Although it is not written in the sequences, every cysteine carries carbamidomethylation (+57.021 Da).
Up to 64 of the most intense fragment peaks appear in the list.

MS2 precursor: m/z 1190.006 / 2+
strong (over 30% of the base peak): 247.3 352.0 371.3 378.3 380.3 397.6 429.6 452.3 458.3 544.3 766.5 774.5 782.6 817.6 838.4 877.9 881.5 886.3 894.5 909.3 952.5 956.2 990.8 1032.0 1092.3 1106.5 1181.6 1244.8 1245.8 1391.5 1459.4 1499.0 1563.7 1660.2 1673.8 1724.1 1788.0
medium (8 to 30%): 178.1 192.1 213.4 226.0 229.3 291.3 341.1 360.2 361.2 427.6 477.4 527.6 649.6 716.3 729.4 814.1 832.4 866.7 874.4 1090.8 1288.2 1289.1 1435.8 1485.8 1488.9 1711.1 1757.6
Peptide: YTLVDPQGNFGSM(+15.99)DGDM(+15.99)AAAMR
Match confidence: 60%
Alternatives: YTLVDPQGNFGSM(+15.99)DGDMAAAM(+15.99)R (prob. 30%)
Protein match: DNA gyrase subunit A (gyrA, Q9RT53) | Protein's organism: Deinococcus radiodurans
Fragment annotation for the first candidate:
| m/z | ion |
|---|---|
| 247.3 | b(2)-H2O |
| 360.2 | b(3)-H2O or y(3)-NH3 |
| 378.3 | b(3) |
| 477.4 | b(4) |
| 817.6 | b(7) |
| 838.4 | y(8) |
| 874.4 | b(8) |
| 894.5 | y(17)^2+ |
| 1391.5 | y(13) |
| 1788.0 | y(17) |

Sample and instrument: Taxonomy: Deinococcus radiodurans R1 = ATCC 13939 = DSM 20539. Conditions of this sample: strain: R1 (ATCC 13939); material: whole-cell lysate; genotype: wild type; treatment: 8-oxoG-modified RNA bait; medium: TGY; time: harvested at OD600 0.8; extract: RNA affinity pull-down eluate. The protein sample was treated with trypsin for digestion. Fragmentation | HCD. Low-resolution MS/MS; allow 0.5 m/z on fragment masses.